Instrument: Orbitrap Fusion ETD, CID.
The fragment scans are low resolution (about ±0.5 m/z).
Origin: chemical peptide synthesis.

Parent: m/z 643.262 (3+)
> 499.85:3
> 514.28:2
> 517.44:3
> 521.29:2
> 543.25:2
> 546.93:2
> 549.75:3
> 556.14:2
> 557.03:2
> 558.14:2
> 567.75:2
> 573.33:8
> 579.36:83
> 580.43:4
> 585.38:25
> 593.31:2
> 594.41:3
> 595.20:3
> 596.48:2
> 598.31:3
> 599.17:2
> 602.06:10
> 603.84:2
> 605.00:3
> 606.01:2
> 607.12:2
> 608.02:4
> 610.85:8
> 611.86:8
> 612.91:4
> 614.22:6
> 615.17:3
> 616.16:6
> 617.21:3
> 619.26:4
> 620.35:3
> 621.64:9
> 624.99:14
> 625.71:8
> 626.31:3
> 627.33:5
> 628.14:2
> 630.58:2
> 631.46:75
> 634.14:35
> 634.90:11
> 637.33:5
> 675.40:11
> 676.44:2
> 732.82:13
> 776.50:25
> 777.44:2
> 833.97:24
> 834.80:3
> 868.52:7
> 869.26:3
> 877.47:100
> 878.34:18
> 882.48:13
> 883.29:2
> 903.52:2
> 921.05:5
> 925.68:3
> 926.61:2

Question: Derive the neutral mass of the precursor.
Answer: In daltons, 1926.764, from (m/z − 1.00728) × 3.

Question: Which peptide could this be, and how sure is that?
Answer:
#1 SSSDSDM[+15.9949]GFHESQQNQK (secure)

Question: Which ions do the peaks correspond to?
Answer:
m/z 877.47: y15++
m/z 579.36: b6+
m/z 776.50: y13++
m/z 585.38: y15+++
m/z 833.97: y14++
m/z 882.48: b16-H2O++
m/z 732.82: y12++
m/z 675.40: y11++
m/z 602.06: y10++
m/z 580.43: b6+ 13C

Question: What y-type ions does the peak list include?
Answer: y10, y11, y12, y13, y14 and y15.